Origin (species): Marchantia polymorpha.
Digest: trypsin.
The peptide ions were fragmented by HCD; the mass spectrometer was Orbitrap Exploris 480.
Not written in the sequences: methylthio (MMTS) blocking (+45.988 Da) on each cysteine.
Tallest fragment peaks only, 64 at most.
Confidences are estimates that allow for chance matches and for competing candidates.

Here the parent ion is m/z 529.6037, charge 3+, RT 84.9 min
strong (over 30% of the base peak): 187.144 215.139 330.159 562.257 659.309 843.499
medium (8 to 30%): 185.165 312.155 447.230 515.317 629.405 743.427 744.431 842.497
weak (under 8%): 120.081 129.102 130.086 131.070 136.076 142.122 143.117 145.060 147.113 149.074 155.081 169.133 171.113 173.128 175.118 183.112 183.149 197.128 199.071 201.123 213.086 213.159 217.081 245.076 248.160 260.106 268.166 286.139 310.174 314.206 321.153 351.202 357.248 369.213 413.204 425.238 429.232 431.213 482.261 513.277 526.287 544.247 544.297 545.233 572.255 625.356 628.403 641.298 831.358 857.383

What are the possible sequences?
TLDTLVLGDPN(deam)GSAGR
Confidence in the match: 99%
Other candidates: none

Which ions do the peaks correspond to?
- 187.144: a2
- 330.159: y7(2+)
- 215.139: b2
- 562.257: y6
- 659.309: y7
- 447.230: y5
- 185.165: int(LV-28)
- 312.155: b3-18
- 213.159: int(LV)
- 197.128: b2-18
- 413.204: b4-18
- 526.287: b5-18
- 175.118: y1
- 143.117: int(LG-28)
- 286.139: int(LGD)
- 217.081: int(DT)
- 429.232: int(DTLV)
- 544.297: b5
- 171.113: int(LG)
- 431.213: b4
- 831.358: y9
- 641.298: y7-18
- 625.356: b6-18
- 314.206: int(TLV)
- 199.071: int(DT-18)
- 145.060: int(GS)
- 213.086: int(DP)
- 544.247: y6-18
- 321.153: y7-18(2+)
- 545.233: y6-17

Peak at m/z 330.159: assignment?
The peak at m/z 330.159 belongs to y7(2+), i.e. the last 7 residues (PNGSAGR), charge 2+.